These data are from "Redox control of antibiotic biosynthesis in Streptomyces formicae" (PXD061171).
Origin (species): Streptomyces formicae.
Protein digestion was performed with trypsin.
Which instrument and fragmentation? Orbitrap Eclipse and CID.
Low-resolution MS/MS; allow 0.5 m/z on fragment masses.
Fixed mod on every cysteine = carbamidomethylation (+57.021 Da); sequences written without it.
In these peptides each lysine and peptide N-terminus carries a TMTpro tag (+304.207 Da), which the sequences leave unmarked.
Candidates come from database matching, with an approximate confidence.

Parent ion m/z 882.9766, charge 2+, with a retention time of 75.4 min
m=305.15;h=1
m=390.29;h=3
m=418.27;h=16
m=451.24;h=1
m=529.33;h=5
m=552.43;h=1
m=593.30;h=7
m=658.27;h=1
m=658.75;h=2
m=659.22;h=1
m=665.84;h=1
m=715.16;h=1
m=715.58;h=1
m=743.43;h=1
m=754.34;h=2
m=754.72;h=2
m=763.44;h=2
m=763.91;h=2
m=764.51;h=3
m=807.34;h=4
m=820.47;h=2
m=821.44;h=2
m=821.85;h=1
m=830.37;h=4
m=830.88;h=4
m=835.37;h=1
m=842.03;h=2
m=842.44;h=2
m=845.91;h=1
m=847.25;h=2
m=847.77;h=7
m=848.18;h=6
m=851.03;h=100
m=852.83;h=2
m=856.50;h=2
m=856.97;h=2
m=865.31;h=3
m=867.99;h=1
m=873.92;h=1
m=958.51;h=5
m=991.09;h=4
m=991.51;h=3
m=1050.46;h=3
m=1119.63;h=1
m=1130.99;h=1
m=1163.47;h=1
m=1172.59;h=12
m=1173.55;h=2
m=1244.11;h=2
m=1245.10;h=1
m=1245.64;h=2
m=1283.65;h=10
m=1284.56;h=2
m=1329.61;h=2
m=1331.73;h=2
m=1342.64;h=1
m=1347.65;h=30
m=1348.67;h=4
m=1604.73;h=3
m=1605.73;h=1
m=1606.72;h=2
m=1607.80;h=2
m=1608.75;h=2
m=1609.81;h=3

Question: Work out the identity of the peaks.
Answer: 593.30 [y5] | 807.34 [y7] | 1050.46 [y10] | 1347.65 [y13] | 418.27 [b1] | 958.51 [b7] | 1172.59 [b9] | 1329.61 [y13-H2O] | 390.29 [a1] | 1173.55 [b9+i] | 1348.67 [y13+i]

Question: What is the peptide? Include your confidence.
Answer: LPSLGADVDAVM(+15.99)TR
Confidence in the match: confident

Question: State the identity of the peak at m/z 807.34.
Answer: m/z 807.34 is y7: the last 7 residues (VDAVMTR), charge 1+.